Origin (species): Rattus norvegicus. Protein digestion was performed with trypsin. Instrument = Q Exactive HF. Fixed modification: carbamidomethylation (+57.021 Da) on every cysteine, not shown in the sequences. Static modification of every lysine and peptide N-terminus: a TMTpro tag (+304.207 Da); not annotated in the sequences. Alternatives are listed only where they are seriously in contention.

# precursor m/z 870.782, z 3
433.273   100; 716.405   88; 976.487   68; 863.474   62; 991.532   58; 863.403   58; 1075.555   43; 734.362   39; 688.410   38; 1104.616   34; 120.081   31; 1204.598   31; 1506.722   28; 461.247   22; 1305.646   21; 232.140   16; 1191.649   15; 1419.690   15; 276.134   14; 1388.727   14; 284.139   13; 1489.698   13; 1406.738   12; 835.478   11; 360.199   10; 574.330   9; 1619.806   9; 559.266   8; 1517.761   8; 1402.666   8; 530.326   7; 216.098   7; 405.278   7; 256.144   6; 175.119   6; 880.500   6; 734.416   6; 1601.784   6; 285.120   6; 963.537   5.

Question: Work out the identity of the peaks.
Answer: b1 (433.273), b3 (716.405), y8 (976.487), b4 (863.474), b5 (991.532), y7 (863.403), y9 (1075.555), y6 (734.362), a3 (688.410), b6 (1104.616), imm. F (120.081), y10 (1204.598), y13 (1506.722), y4 (461.247), y11 (1305.646), y2 (232.140), b7 (1191.649), y12 (1419.690), FQ internal (276.134), b9-H2O (1388.727), PW internal (284.139), y13-NH3 (1489.698), b9 (1406.738), a4 (835.478), y3 (360.199), y5 (574.330), y14 (1619.806), PWFQ internal (559.266), b10-H2O (1517.761), y12-NH3 (1402.666), b2 (530.326), NT internal (216.098), a1 (405.278), PW-CO internal (256.144), y1 (175.119), y14-H2O (1601.784), a5 (963.537)

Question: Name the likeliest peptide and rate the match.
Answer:
  QPWFQLSNTEVIECITQGR	confident, 99%

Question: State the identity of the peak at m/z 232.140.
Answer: Ion: y2. m/z: 232.140. Corresponds to the last 2 residues (GR), charge 1+.